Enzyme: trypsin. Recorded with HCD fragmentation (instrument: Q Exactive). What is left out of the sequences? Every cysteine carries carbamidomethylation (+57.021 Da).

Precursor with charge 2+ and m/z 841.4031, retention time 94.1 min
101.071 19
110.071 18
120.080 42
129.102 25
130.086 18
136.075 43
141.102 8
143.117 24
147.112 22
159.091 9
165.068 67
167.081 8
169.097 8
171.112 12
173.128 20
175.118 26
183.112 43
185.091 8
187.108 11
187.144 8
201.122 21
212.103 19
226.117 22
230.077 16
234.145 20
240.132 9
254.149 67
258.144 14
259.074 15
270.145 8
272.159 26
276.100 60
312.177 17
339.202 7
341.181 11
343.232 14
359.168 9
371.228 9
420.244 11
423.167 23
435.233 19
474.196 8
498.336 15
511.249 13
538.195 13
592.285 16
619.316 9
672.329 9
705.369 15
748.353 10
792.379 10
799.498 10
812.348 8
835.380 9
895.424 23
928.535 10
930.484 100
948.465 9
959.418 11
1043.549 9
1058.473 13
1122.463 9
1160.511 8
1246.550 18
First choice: M[Oxidation]QFDTLPQLGDSVSK [99%]
Elemental formula: C72H116N18O26S
Precursor mass error: -6.7 ppm
Explained intensity: 38%
Bonds covered: 9 of 14
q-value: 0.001
Neutral mass: 1680.792 Da
Order not shown by the fragments: M1-Q2, T5-L6, P7-Q8, G10-D11, S12-V13
Fragment assignments:
Q immonium	101.07
F immonium	120.08
y1-H2O	129.10
y1-NH3	130.09
y1	147.11
b2-CH4SO	212.10
y2	234.15
b2-NH3	259.07
b2	276.10
internal-LPQ	339.20
b3-CH4SO	359.17
y4	420.24
b3	423.17
b4-CH4SO	474.20
internal-PQLGD	511.25
b4	538.20
y6	592.29
y7	705.37
y9	930.48
b8-H2O	959.42